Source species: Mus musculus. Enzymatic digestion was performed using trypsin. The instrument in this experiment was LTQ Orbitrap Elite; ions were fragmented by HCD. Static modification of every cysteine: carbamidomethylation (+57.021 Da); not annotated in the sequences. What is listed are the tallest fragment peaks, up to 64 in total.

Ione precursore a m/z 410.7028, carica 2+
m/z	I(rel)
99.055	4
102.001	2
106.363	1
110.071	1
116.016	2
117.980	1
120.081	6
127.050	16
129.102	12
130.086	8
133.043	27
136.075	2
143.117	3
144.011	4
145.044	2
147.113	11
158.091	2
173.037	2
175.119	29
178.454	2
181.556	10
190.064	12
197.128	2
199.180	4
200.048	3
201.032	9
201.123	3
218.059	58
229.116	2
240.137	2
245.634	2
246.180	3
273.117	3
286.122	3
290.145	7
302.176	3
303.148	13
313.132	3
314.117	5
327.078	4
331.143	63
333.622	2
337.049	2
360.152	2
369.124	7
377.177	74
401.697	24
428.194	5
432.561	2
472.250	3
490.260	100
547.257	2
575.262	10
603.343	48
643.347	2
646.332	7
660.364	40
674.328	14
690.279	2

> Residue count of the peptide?
It has 7 residues.

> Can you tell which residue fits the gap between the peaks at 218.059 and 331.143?
The gap comes to 113.084. The residue that fits is leucine or isoleucine (L/I), residue mass 113.084.

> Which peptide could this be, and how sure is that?
CGLLSDR 0.99

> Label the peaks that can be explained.
- 133.043: a1
- 158.091: y1-17
- 175.119: y1
- 190.064: a2
- 200.048: b2-18
- 201.123: int LS
- 218.059: b2
- 245.634: y4^2+
- 273.117: y2-17
- 290.145: y2
- 302.176: y5^2+
- 303.148: a3
- 313.132: b3-18
- 331.143: b3
- 360.152: y3-17
- 377.177: y3
- 401.697: prec-18^2+
- 472.250: y4-18
- 490.260: y4
- 603.343: y5
- 660.364: y6

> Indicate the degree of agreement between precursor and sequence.
The calculated m/z comes out at 410.7027, for an error of +0.2 ppm.

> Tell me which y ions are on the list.
y1, y2, y3, y4, y5 and y6.

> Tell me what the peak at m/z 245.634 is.
That peak, m/z 245.634, is y4^2+: the last 4 residues (LSDR), charge 2+.